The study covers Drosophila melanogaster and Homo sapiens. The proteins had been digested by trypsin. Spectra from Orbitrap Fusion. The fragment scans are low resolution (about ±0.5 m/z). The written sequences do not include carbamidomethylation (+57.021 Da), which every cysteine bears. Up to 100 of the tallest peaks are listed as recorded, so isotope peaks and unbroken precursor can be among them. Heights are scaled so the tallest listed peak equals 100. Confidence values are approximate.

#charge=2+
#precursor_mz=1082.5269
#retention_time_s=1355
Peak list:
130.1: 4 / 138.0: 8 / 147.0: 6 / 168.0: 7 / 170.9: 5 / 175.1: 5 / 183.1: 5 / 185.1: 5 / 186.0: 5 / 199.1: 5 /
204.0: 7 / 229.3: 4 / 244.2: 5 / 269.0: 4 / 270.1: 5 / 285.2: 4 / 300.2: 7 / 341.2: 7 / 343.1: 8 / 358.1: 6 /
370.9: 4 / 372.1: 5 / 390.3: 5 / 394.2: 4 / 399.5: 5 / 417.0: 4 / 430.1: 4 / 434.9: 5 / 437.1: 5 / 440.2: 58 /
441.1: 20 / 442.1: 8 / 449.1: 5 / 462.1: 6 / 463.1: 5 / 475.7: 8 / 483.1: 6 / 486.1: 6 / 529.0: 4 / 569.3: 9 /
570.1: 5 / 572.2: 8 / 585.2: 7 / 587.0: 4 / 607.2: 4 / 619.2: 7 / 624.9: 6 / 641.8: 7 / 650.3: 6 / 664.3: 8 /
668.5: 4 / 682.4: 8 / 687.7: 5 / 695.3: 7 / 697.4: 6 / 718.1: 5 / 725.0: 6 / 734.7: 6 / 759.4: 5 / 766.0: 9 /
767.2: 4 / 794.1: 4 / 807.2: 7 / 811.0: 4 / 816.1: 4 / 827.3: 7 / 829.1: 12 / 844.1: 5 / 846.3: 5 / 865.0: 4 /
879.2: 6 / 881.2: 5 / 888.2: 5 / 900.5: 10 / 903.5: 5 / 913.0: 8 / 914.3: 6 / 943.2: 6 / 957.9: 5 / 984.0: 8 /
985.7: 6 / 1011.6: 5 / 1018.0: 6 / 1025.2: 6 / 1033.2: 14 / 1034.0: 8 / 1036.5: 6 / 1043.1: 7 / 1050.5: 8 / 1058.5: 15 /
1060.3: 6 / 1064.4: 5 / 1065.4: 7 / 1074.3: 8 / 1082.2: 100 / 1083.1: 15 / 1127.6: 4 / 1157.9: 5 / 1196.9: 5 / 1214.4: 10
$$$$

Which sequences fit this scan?
* SSQSSNSGSGAGVTGAFIEPPVK (0.99)

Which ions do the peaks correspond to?
130.1 -> y1-NH3; 343.1 -> y3; 372.1 -> b4-H2O; 440.2 -> y4; 441.1 -> y4 iso1; 449.1 -> a5; 569.3 -> y5; 664.3 -> y6-H2O; 682.4 -> y6; 718.1 -> b8-NH3; 879.2 -> b10; 900.5 -> y8; 1058.5 -> y10

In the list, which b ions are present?
b10.

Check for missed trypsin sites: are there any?
No.

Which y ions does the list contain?
y3, y4, y5, y6, y8 and y10.